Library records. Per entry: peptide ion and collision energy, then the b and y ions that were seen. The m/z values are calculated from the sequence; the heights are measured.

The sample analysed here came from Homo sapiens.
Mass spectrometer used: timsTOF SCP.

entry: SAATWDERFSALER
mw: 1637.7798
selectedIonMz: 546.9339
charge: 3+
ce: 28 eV
mzs: [230.1135,331.1612,417.2456,439.7458,488.2827,504.2671,561.7805,575.3148,654.8202,705.3441,722.3832,740.8626,776.3812,1308.6332]
intensities: [460,572,267,801,545,983,673,358,604,999,401,945,534,278]
assignment: ["b3","b4","y3","y7(2+)","y4","y8(2+)","y9(2+)","y5","y10(2+)","y11(2+)","y6","y12(2+)","y13(2+)","y10"]

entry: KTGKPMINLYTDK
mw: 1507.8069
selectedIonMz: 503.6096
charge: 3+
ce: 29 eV
mzs: [287.1714,363.1874,415.2664,435.7469,512.3191,526.2507,547.7812,611.8287,639.3348,640.3394,643.3596,690.8632,753.3777,756.4437,866.4618,997.5023,1094.5551,1146.6340]
intensities: [320,445,505,581,510,576,581,467,630,711,440,261,999,255,293,228,445,49]
assignment: ["b3","y3","b4","b8(2+)","b5","y4","y9(2+)","y10(2+)","y5","y11(2+)","b6","y12(2+)","y6","b7","y7","y8","y9","b10"]

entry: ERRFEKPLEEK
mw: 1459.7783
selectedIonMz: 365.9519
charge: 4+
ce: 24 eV
mzs: [359.6852,405.1980,423.7327,472.2591,518.2820,589.3205,718.3631]
intensities: [793,426,386,999,60,759,699]
assignment: ["b5(2+)","y3","b6(2+)","b7(2+)","y4","b4","b5"]

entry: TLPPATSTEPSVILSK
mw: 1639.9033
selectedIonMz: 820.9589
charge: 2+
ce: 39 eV
mzs: [234.1448,312.1918,347.2289,409.2445,460.3130,480.2816,581.3293,646.4134,668.3614,743.4662,872.5088,898.4517,973.5565,1060.5885,1161.6361,1329.7261,1426.7788]
intensities: [930,602,724,381,999,541,420,145,359,465,389,420,579,381,480,465,160]
assignment: ["y2","b3","y3","b4","y4","b5","b6","y6","b7","y7","y8","b9","y9","y10","y11","y13","y14"]

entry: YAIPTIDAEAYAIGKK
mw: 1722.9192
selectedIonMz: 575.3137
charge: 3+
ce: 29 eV
mzs: [235.1077,332.2292,348.1918,445.3133,516.3504,546.2922,589.8244,679.4138,688.8746,745.4167,750.4509,879.4935,950.5306,1045.5200,1178.6416]
intensities: [566,530,433,990,407,451,787,451,999,460,654,416,336,637,433]
assignment: ["b2","y3","b3","y4","y5","b5","y11(2+)","y6","y13(2+)","y14(2+)","y7","y8","y9","b10","y11"]

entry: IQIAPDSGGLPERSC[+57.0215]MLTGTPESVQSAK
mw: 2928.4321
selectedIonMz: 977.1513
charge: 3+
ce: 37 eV
mzs: [147.1128,355.2340,426.2711,433.2405,473.7456,845.4363,913.4504,946.4840,952.5098,989.4720,1043.0088,1217.6372,1288.1100]
intensities: [51,666,440,497,265,525,429,999,356,576,587,277,547]
assignment: ["y1","b3","b4","y4","y9(2+)","y8","b17(2+)","y9","b10","y18(2+)","b20(2+)","y12","y25(2+)"]

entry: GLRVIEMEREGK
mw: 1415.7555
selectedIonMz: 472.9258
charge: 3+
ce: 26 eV
mzs: [327.2139,375.1842,426.2823,439.7055,489.2780,496.2475,539.3664,542.8002,545.7817,607.3215,618.3206,623.8323,635.8323,668.4090,680.3743,749.3610,799.4495,878.4036,928.4921,991.4877]
intensities: [486,592,645,442,380,354,999,416,500,645,362,310,367,469,265,526,411,539,314,358]
assignment: ["b3","y6(2+)","b4","y7(2+)","y4","y8(2+)","b5","b9(2+)","y9(2+)","b10(2+)","y5","y10(2+)","b11(2+)","b6","y11(2+)","y6","b7","y7","b8","y8"]

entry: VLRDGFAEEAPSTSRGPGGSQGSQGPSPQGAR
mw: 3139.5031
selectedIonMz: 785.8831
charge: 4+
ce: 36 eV
mzs: [303.1775,509.2536,521.2573,528.2889,593.2986,712.3737,734.3504,759.4148,769.3951,888.4574,897.4537,1017.5000,1026.9939,1088.5371,1122.5356]
intensities: [588,527,999,383,424,417,554,383,452,459,602,198,500,814,342]
assignment: ["y3","b9(2+)","y11(2+)","y5","b11(2+)","y7","y16(2+)","b7","y8","b8","y9","b9","y22(2+)","b10","b23(2+)"]

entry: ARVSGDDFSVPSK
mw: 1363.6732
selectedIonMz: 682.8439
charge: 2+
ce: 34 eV
mzs: [331.1976,586.2944,664.3665,701.3213,935.4218,951.4418,1034.4901]
intensities: [730,897,999,679,743,781,999]
assignment: ["y3","b6","y6","b7","b9","y9","b10"]

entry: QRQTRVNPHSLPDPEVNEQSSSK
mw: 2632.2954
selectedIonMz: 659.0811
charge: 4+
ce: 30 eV
mzs: [408.2089,536.2675,552.7620,602.8183,658.8019,659.3604,665.3101,765.4002,779.3530,878.4214,878.4479,1104.5167]
intensities: [609,445,999,643,534,725,534,643,144,363,438,479]
assignment: ["y4","y5","y10(2+)","b10(2+)","y12(2+)","b11(2+)","y6","b13(2+)","y7","y8","b15(2+)","y10"]

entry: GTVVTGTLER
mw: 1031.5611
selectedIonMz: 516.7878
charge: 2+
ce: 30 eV
mzs: [258.1448,304.1616,357.2133,417.2456,458.2609,515.2824,518.2933,575.3148,676.3624,775.4308,874.4993]
intensities: [84,222,95,105,108,103,98,565,999,308,146]
assignment: ["b3","y2","b4","y3","b5","b6","y4","y5","y6","y7","y8"]

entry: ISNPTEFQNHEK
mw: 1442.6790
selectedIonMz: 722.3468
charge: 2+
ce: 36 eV
mzs: [276.1554,527.2573,642.3093,655.3158,789.3777,802.3842,931.4268,1031.4792,1032.4745,1129.5272,1243.5702]
intensities: [760,538,999,683,666,563,359,341,956,734,444]
assignment: ["y2","y4","b6","y5","b7","y6","y7","b9","y8","y9","y10"]